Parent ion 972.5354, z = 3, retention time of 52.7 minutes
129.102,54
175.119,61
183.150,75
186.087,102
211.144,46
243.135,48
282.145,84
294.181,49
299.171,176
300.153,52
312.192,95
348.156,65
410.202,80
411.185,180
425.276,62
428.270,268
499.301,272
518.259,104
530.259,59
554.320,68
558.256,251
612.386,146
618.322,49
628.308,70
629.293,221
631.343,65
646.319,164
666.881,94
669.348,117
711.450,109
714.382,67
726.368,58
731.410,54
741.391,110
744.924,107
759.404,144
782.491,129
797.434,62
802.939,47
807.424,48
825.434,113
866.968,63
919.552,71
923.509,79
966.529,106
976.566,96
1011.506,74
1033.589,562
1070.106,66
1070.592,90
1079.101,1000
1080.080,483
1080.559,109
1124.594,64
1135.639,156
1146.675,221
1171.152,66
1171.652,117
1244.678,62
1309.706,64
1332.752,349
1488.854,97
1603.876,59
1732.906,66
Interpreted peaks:
- 175.119: y1
- 428.270: y4
- 499.301: y5
- 612.386: y6
- 711.450: y7
- 782.491: y8
- 919.552: y9
- 976.566: y10
- 1033.589: y11
- 1146.675: y12
- 1332.752: y13
- 666.881: y13^2
- 1488.854: y15
- 744.924: y15^2
- 1603.876: y16
- 1732.906: y17
- 866.968: y17^2
- 923.509: y18^2
- 1079.101: y21^2
- 1135.639: y22^2
- 1171.152: y23^2
- 186.087: b2
- 299.171: b3
- 646.319: b6
- 759.404: b7
- 1070.592: b10
- 1244.678: b24^2
- 1070.106: y21-18^2
- 282.145: b3-17
- 410.202: b4-18
- 411.185: b4-17
- 558.256: b5-17
- 628.308: b6-18
- 629.293: b6-17
- 741.391: b7-18
- 618.322: a6
- 731.410: a7
- 966.529: precursor-18^3
- 183.150: LP-28 internal
- 211.144: LP internal
- 243.135: LE internal
- 294.181: PIT-18 internal
- 312.192: PIT internal
- 348.156: EFA internal
- 425.276: LPIT internal
- 554.320: PITIE internal
- 669.348: PITIED internal
- 1171.652: y23^2+i
Match: QGLEFALPITIEDGVWIGGHAVIAPGVR
Estimated confidence: 99%
Modifications: none; Source protein: Acetyltransferase (Amuc_0384, B2UNB1); Protein positions: 124-151; Protein's organism: Akkermansia muciniphila; Order taken from the database: Q1-G2, E4-F5, P8-T10, G14-V15, P25-V27

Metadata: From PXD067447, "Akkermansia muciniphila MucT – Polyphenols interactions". The specimen is from Akkermansia muciniphila ATCC BAA-835. Recorded for this sample: strain: MucT (ATCC BAA-835); material: cells; medium: basal medium; treatment: vehicle control; time: 21 h. Enzyme used for proteolysis: trypsin. The instrument was Orbitrap Exploris 480, and the fragmentation method was HCD.